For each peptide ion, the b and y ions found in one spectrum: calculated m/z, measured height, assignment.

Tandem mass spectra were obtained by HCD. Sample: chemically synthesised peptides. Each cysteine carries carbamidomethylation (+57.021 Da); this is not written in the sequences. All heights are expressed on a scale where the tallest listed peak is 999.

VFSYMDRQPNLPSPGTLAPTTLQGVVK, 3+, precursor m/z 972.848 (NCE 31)
• 147.113 (258) <y1>
• 173.128 (304) <y3^2+>
• 246.181 (24) <y2>
• 247.144 (205) <b2>
• 334.176 (177) <b3>
• 345.250 (17) <y3>
• 402.271 (95) <y4>
• 471.785 (73) <y9^2+>
• 497.239 (112) <b4>
• 507.303 (114) <y10^2+>
• 530.330 (131) <y5>
• 562.763 (36) <b9^2+>
• 619.785 (176) <b10^2+>
• 643.414 (58) <y6>
• 676.327 (181) <b11^2+>
• 691.406 (199) <y14^2+>
• 744.461 (73) <y7>
• 839.991 (22) <y17^2+>
• 845.406 (15) <b15^2+>
• 845.509 (132) <y8>
• 899.408 (93) <b7>
• 942.562 (999) <y9>
• 945.538 (44) <y19^2+>
• 952.472 (183) <b17^2+>
• 1013.599 (461) <y10>
• 1027.467 (122) <b8>
• 1124.519 (10) <b9>
• 1126.683 (176) <y11>
• 1145.132 (25) <y22^2+>
• 1227.731 (29) <y12>
• 1238.562 (66) <b10>
• 1292.184 (37) <y24^2+>
• 1351.646 (358) <b11>
• 1381.805 (78) <y14>
• 1468.837 (45) <y15>
• 1535.731 (101) <b13>
• 1565.890 (194) <y16>

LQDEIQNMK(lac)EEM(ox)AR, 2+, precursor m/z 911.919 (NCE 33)
• 175.119 (436) <y1>
• 242.150 (999) <b2>
• 246.156 (114) <y2>
• 357.177 (729) <b3>
• 393.191 (197) <y3>
• 486.219 (600) <b4>
• 522.234 (366) <y4>
• 599.304 (144) <b5>
• 651.277 (423) <y5>
• 851.393 (488) <y6>
• 982.433 (437) <y7>
• 1096.476 (725) <y8>
• 1224.535 (854) <y9>
• 1337.619 (298) <y10>
• 1466.661 (103) <y11>
• 1581.688 (357) <y12>

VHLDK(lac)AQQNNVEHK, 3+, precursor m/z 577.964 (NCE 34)
• 147.113 (151) <y1>
• 237.135 (999) <b2>
• 284.172 (571) <y2>
• 313.666 (19) <y5^2+>
• 333.184 (317) <b5^2+>
• 350.219 (338) <b3>
• 368.703 (204) <b6^2+>
• 413.214 (267) <y3>
• 432.732 (54) <b7^2+>
• 434.717 (15) <y7^2+>
• 465.246 (243) <b4>
• 512.283 (193) <y4>
• 534.265 (42) <y9^2+>
• 553.783 (18) <b9^2+>
• 610.805 (17) <b10^2+>
• 626.326 (288) <y5>
• 634.323 (57) <y10^2+>
• 660.339 (19) <b11^2+>
• 665.362 (788) <b5>
• 691.837 (41) <y11^2+>
• 736.399 (700) <b6>
• 740.369 (679) <y6>
• 748.379 (116) <y12^2+>
• 816.908 (24) <y13^2+>
• 864.457 (394) <b7>
• 868.427 (327) <y7>
• 992.516 (67) <b8>
• 996.486 (114) <y8>
• 1067.523 (129) <y9>
• 1220.602 (27) <b10>
• 1267.639 (18) <y10>
• 1448.713 (21) <b12>

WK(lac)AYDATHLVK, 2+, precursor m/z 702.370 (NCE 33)
• 147.113 (145) <y1>
• 246.181 (103) <y2>
• 359.265 (74) <y3>
• 387.203 (429) <b2>
• 458.240 (188) <b3>
• 473.753 (8) <y8^2+>
• 496.324 (173) <y4>
• 523.241 (113) <b8^2+>
• 579.783 (17) <b9^2+>
• 597.372 (90) <y5>
• 609.330 (63) <y10^2+>
• 621.303 (16) <b4>
• 668.409 (153) <y6>
• 736.330 (12) <b5>
• 783.436 (173) <y7>
• 908.415 (30) <b7>
• 946.499 (362) <y8>
• 1017.536 (999) <y9>
• 1045.474 (21) <b8>
• 1158.558 (29) <b9>
• 1217.652 (201) <y10>

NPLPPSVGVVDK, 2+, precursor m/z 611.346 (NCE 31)
• 147.113 (59) <y1>
• 212.103 (364) <b2>
• 262.140 (47) <y2>
• 325.187 (540) <b3>
• 361.208 (22) <y3>
• 400.729 (28) <y8^2+>
• 422.240 (11) <b4>
• 449.256 (297) <y9^2+>
• 460.277 (13) <y4>
• 505.798 (3) <y10^2+>
• 517.298 (72) <y5>
• 519.293 (5) <b5>
• 554.324 (27) <y11^2+>
• 606.325 (15) <b6>
• 616.366 (20) <y6>
• 703.398 (64) <y7>
• 705.393 (2) <b7>
• 762.414 (881) <b8>
• 800.451 (199) <y8>
• 861.483 (4) <b9>
• 897.504 (999) <y9>
• 1010.588 (47) <y10>
• 1075.578 (2) <b11>